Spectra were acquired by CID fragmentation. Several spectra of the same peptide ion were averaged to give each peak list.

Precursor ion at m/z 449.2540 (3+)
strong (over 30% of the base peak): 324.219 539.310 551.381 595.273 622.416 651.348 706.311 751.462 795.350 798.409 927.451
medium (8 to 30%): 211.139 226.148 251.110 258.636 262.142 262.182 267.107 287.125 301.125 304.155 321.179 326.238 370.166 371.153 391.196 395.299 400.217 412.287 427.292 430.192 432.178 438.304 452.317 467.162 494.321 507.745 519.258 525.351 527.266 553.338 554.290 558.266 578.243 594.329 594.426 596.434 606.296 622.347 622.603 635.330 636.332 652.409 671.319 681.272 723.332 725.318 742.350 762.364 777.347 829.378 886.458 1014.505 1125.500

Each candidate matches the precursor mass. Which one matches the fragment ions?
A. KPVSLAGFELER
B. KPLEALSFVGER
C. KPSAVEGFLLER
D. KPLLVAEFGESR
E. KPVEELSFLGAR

D fits best. b and y ions matched to peaks: 3 for A, 4 for B, 2 for C, 9 for D and 1 for E.

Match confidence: firm
Fragment ions: 226.148 -> b2; 262.142 -> y2; 324.219 -> internal PLL; 326.238 -> internal LLV; 391.196 -> y3; 430.192 -> y4-H2O; 452.317 -> b4; 494.321 -> internal PLLVA; 551.381 -> b5; 578.243 -> y5-NH3; 594.426 -> a6; 595.273 -> y5; 622.416 -> b6; 706.311 -> y6-H2O; 751.462 -> b7; 777.347 -> y7-H2O; 795.350 -> y7